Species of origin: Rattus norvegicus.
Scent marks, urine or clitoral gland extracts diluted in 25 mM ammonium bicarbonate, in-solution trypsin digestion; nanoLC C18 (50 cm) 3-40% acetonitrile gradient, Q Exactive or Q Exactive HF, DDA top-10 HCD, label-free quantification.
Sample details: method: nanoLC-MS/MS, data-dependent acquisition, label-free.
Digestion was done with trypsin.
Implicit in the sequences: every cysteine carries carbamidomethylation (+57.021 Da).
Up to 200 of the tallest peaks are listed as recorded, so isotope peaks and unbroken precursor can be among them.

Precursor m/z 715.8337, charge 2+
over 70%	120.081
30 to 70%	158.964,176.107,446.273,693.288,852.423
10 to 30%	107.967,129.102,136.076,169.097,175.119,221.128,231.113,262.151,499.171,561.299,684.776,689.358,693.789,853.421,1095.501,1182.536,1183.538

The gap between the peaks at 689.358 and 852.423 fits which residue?
The peaks are 163.065 apart, matching tyrosine (Y) with residue mass 163.063.

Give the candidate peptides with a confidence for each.
  FTSNEYQDALSR	near certain

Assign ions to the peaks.
Imm-F 120.081, Imm-Y 136.076, y1 175.119, a2 221.128, b2-H2O 231.113, y2 262.151, y4 446.273, y5 561.299, y6 689.358, y7 852.423, y7 13C 853.421, y9 1095.501, y10 1182.536, y10 13C 1183.538

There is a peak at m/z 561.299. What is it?
What appears at m/z 561.299 is y5, namely the last 5 residues (DALSR), charge 1+.

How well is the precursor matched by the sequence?
The deviation from the calculated m/z of 715.8310 is +3.8 ppm.